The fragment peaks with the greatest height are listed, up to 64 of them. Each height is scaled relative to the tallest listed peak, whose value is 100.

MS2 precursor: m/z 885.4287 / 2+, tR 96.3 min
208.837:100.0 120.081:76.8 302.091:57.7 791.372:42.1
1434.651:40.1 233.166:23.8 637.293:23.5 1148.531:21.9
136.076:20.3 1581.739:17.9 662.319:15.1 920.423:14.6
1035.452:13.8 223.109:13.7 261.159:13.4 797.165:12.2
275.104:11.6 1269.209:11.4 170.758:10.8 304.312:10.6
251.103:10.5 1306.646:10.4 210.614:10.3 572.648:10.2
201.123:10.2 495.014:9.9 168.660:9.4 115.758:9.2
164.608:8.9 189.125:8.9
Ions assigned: y2+ (189.13); b2+ (251.10); b5+ (637.29); b7+ (920.42); b8+ (1035.45); b9+ (1148.53); b12+ (1434.65); b13+ (1581.74); b13++ (791.37); a2+ (223.11); internal-FI-CO (233.17); internal-FI (261.16); imm(F) (120.08); imm(Y) (136.08)
Best match: SYETRPWDLTGQFIG, probability 0.99
Theoretical neutral mass: 1768.8420 Da
Mass error: +0.5 ppm
Intensity explained: 53%
Cleavages seen: 7 of 14
Precursor neutral mass: 1768.843 Da
Order not fixed by the main ion series: S1-Y2, E3-R5, P6-W7, T10-Q12, I14-G15

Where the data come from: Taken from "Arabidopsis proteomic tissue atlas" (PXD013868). The sample was sourced from Arabidopsis thaliana. Conditions of this sample: strain: Columbia-0; genotype: wild type. Proteolytic enzyme: trypsin. These are HCD spectra acquired on Q Exactive HF.